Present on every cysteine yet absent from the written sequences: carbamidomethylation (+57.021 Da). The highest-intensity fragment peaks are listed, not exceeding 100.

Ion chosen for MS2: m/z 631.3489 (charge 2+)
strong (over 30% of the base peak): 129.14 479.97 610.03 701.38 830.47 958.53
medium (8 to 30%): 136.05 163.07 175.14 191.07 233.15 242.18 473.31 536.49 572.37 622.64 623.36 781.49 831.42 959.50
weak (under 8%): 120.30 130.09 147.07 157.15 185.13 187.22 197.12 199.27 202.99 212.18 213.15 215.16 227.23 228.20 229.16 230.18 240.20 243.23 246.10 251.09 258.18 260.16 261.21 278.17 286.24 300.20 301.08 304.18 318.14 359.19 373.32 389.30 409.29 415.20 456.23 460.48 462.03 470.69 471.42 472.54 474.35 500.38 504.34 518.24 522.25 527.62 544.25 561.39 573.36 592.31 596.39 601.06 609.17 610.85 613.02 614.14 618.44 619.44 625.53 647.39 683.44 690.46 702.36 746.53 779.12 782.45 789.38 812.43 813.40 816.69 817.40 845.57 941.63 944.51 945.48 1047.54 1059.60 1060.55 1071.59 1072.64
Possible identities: {"(carb)-FLKEEVNIAR": "85%"}
PTMs: carbamylation on the N-terminus; Molecular formula: C56H92N16O17; Monoisotopic mass: 1260.6826 Da; Error: +0.5 ppm; Bond coverage: 9 of 9; Protein: Neuronal-specific septin-3 (Septin3, Q9Z1S5); Observed mass: 1260.683 Da
Peak labels:
830.47	y7
479.97	y8(2+)
958.53	y8
701.38	y6
536.49	y9(2+)
831.42	y7 M+1
191.07	b1
622.64	p-H2O(2+)
175.14	y1
572.37	y5
959.50	y8 M+1
473.31	y4
163.07	a1
702.36	y6 M+1
1071.59	y9
1059.60	a9
246.10	y2
304.18	b2
812.43	y7-H2O
359.19	y3
573.36	y5 M+1
561.39	b4
683.44	y6-H2O
415.20	b3-NH3
474.35	y4 M+1
286.24	b2-H2O
1072.64	y9 M+1
157.15	y1-H2O
544.25	b4-NH3
690.46	b5
789.38	b6

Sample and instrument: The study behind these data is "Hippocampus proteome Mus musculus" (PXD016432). The sample under study is from Mus musculus. Digestion was done with trypsin. These are HCD spectra acquired on Orbitrap Fusion ETD. Fragment masses are of low resolution, good to about 0.5 m/z.